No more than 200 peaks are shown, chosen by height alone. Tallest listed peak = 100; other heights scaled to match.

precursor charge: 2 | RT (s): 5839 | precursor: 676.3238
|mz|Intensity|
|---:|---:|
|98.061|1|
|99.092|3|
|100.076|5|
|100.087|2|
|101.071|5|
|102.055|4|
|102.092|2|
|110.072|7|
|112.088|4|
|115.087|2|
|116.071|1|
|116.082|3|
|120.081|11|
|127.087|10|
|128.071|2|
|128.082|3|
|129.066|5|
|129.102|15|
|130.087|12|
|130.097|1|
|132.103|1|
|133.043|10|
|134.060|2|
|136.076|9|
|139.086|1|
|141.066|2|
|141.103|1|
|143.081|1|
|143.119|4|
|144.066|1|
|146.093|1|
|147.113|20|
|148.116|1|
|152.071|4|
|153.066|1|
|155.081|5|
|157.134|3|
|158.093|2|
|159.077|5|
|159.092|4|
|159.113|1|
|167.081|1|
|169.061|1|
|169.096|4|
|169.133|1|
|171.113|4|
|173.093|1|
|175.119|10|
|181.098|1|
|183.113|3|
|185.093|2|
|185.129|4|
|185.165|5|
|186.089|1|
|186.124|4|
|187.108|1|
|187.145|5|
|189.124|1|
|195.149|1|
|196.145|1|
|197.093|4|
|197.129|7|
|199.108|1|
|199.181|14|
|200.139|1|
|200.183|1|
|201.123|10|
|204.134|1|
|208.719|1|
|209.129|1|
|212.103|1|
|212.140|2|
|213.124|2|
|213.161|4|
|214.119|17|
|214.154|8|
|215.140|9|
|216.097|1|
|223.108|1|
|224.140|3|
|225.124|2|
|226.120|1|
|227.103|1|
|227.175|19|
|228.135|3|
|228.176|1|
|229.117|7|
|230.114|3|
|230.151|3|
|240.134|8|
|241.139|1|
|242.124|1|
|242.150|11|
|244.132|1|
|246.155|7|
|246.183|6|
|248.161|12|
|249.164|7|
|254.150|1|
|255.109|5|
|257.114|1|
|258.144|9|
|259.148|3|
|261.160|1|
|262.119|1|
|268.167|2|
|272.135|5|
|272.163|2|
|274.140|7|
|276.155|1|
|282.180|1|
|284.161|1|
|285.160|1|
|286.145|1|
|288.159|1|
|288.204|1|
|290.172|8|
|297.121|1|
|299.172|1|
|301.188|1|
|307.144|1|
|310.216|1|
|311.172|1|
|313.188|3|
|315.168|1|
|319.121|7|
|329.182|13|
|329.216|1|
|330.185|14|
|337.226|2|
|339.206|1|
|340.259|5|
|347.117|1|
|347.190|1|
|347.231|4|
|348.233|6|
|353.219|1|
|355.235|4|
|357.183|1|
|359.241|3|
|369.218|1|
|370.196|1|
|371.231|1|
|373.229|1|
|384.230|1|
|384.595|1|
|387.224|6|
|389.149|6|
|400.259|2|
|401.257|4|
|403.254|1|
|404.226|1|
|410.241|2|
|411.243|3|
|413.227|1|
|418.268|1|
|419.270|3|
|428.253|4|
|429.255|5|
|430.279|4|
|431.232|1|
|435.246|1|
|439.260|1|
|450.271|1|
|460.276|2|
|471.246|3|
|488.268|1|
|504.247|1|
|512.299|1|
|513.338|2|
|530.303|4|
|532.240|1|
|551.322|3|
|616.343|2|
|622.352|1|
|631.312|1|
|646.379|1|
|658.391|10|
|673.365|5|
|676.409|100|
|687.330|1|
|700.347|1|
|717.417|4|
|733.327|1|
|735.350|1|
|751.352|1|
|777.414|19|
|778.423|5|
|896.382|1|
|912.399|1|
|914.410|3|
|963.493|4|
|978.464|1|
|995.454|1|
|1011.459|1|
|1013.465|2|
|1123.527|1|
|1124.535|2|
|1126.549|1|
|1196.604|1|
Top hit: VEC[+57.0215]WPETGFVK
Probability correct: 0.99
Mods: carbamidomethylation on C3; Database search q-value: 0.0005; From protein: Meiosis/spermiosis associated 1 (MEIG1, A0A674G8N7); Residues: 75-85; Protein's organism: Taeniopygia guttata; Order not fixed by the main ion series: V1-E2, P5-E6, G8-F9
Ion assignments: y1 = 147.11 | y2 = 246.18 | y4 = 450.27 | y5 = 551.32 | y7 = 777.41 | y8 = 963.49 | y9 = 1123.53 | b2 = 229.12 | b3 = 389.15 | y1-H2O = 129.10 | y1-NH3 = 130.09 | a2 = 201.12 | imm. E = 102.06 | imm. F = 120.08 | imm. C(cam) = 133.04 | imm. W = 159.09 | y1 13C = 148.12 | y7 13C = 778.42 | y9 13C = 1124.54

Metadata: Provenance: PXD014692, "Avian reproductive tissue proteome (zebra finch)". The sample was obtained from Taeniopygia guttata. Recorded for this sample: run type: fraction series; extract: RIPA buffer protein extract, SDS-PAGE in-gel tryptic digest. The protein sample was treated with trypsin for digestion. Spectra were recorded on Q Exactive using HCD fragmentation.